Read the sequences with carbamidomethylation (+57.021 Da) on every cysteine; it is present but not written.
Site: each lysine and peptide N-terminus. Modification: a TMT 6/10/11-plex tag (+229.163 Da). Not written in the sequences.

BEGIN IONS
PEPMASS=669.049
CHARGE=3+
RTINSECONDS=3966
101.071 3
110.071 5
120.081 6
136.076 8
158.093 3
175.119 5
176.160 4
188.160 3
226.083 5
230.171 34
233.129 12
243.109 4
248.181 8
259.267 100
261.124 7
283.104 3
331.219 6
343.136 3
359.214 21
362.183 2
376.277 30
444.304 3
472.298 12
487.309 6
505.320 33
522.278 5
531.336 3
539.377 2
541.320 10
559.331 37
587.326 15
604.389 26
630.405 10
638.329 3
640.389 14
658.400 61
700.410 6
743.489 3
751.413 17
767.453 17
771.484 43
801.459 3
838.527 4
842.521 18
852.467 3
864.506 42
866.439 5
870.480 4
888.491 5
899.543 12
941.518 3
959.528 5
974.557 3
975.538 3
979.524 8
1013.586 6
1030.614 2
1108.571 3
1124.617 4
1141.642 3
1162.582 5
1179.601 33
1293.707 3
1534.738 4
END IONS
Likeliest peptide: ELSVLAGNQPYVEK (99%)
Theoretical neutral mass: 2004.1297 Da; Intensity explained: 63%; Bonds covered: 13 of 13; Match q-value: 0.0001; Protein: FMN reductase (NADPH) (nfrA1, P39605); Location: 59-72; Residues the ladder does not order: none
Peak identities:
b4 658.400
b5 771.484
y5 864.506
b3 559.331
tag ion 230.171
y2 505.320
y1 376.277
y3 604.389
b1 359.214
b6 842.521
y4 767.453
b4-H2O 640.389
b7 899.543
b2 472.298
internal PY-CO 233.129
a4 630.405
b3-H2O 541.320
immonium Y 136.076
internal PY 261.124
b8 1013.586
a1 331.219
y2-H2O 487.309
b9-NH3 1124.617
internal NQ 243.109
y6-NH3 975.538
a5 743.489
a2 444.304
b9 1141.642
a3 531.336
y6-H2O 974.557
immonium Q 101.071

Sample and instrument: Source organism: Bacillus subtilis PY79. Recorded for this sample: strain: PY79; material: mature spores; extract: high pH reversed-phase peptide fraction; fraction: 4. Protein cleavage by trypsin. Instrument for these spectra: Orbitrap Fusion.